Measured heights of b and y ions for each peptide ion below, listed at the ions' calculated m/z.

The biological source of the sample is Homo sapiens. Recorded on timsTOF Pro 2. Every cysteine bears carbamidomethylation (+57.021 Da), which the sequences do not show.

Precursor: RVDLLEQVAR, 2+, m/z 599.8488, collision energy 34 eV
371.204	99	b3
473.283	48	y4
484.288	35	b4
597.372	60	b5
602.326	32	y5
726.414	100	b6
828.494	90	y7
854.473	79	b7
943.521	12	y8
953.541	53	b8
1024.579	31	b9
1042.589	37	y9

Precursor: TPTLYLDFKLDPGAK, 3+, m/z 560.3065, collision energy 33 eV
199.108	38	b2
275.171	8	y3
300.155	17	b3
372.224	100	y4
413.239	10	b4
487.251	10	y5
495.766	8	y9²⁺
576.303	12	b5
600.335	8	y6
633.840	16	y11²⁺
728.430	7	y7
804.414	11	b7
875.499	11	y8
990.525	7	y9

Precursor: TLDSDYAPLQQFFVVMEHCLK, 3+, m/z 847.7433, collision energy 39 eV
215.139	62	b2
330.166	100	b3
532.225	16	b5
557.286	70	y4
581.791	49	y9²⁺
719.354	34	y11²⁺
766.325	18	b7
783.384	38	y12²⁺
817.370	79	y6
839.926	46	y13²⁺
888.452	79	y14²⁺
916.438	87	y7
923.971	71	y15²⁺
1005.502	13	y16²⁺
1015.506	67	y8
1063.016	36	y17²⁺
1162.575	29	y9
1164.045	53	y19²⁺
1232.579	33	b11
1309.643	58	y10
1379.648	16	b12

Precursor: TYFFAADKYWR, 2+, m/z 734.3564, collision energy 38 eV
265.118	73	b2
361.198	16	y2
412.187	70	b3
524.262	95	y3
559.255	39	b4
630.292	49	b5
652.357	100	y4
767.383	14	y5
838.421	87	y6
909.458	63	y7
1056.526	95	y8
1107.515	47	b9
1203.595	89	y9

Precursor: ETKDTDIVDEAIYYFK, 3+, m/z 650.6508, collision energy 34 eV
294.181	64	y2
345.651	84	b6²⁺
359.193	8	b3
367.200	18	y5²⁺
402.193	42	b7²⁺
457.245	76	y3
467.239	53	y7²⁺
474.219	36	b4
509.240	37	b9²⁺
573.762	26	b10²⁺
574.287	14	y9²⁺
575.267	47	b5
609.280	24	b11²⁺
620.308	85	y4
690.294	100	b6
733.392	39	y5
803.378	6	b7
804.429	71	y6
902.420	27	b15²⁺
902.447	16	b8
933.472	53	y7
1017.474	32	b9
1048.499	42	y8
1146.516	17	b10
1147.567	6	y9
1217.553	16	b11

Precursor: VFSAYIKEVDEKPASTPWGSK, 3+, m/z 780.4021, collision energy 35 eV
334.176	20	b3
465.738	51	y9²⁺
529.785	93	y10²⁺
574.298	75	y5
576.800	32	b10²⁺
641.322	37	b11²⁺
701.354	100	y13²⁺
753.896	28	b13²⁺
829.923	39	y15²⁺
833.415	66	y8
886.465	54	y16²⁺
930.468	50	y9
938.498	33	b8
1047.031	58	y19²⁺
1053.531	63	b19²⁺
1120.565	49	y20²⁺
1152.594	28	b10
1187.605	54	y11
1281.636	28	b11
1302.632	57	y12

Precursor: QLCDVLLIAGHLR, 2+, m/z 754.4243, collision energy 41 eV
242.150	6	b2
288.203	18	y2
402.181	14	b3
425.262	12	y3
482.283	100	y4
517.208	57	b4
553.320	42	y5
616.276	21	b5
666.405	66	y6
779.489	74	y7
842.444	6	b7
892.573	25	y8
991.641	22	y9
1083.587	13	b10
1106.668	28	y10
1266.699	21	y11
1379.783	6	y12

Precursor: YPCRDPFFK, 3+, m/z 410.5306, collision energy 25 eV
294.181	64	y2
441.250	100	y3
468.705	38	b7²⁺
485.234	58	y7²⁺
533.761	32	y8²⁺
538.302	29	y4
653.329	56	y5
809.430	31	y6
969.461	88	y7

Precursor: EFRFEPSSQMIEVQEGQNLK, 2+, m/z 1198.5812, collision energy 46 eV
502.298	100	y4
559.320	81	y5
915.489	40	y8
1352.630	76	b11
1580.741	19	b13

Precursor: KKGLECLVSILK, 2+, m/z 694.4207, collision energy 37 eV
373.281	80	y3
427.303	83	b4
460.313	58	y4
556.345	35	b5
559.381	42	y5
672.465	73	y6
829.460	39	b7
832.496	56	y7
928.528	18	b8
961.539	18	y8
1015.560	42	b9
1074.623	15	y9
1128.645	20	b10
1131.644	92	y10
1241.729	58	b11
1259.739	100	y11